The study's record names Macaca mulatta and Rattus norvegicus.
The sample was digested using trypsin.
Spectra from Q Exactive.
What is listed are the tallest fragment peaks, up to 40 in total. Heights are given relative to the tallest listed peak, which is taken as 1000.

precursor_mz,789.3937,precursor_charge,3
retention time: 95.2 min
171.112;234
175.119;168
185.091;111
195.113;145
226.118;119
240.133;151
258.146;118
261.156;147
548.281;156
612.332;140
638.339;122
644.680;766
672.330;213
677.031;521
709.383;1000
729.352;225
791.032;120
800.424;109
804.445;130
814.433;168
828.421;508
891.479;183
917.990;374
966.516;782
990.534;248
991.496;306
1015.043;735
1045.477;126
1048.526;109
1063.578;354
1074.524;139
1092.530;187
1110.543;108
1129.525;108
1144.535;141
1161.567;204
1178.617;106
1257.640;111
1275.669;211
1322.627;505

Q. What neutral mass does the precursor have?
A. Taking the proton mass 1.00728 off the m/z and then multiplying by 3 gives 2365.159 Da.

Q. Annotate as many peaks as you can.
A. 261.156 [y2], 548.281 [y4], 804.445 [y6], 1161.567 [y9], 672.330 [b6], 729.352 [b7], 828.421 [b8], 991.496 [b9], 1092.530 [b10], 1110.543 [b19²⁺], 1144.535 [y9-NH3], 1257.640 [y10-NH3], 1074.524 [b10-H2O], 800.424 [a8]

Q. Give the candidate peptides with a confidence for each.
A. LRTEGDGVYTLNNEKQWTNK
P(correct): 0.99
Also possible: n/a

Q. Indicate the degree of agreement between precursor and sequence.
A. The deviation from the calculated m/z of 789.3960 is -2.9 ppm.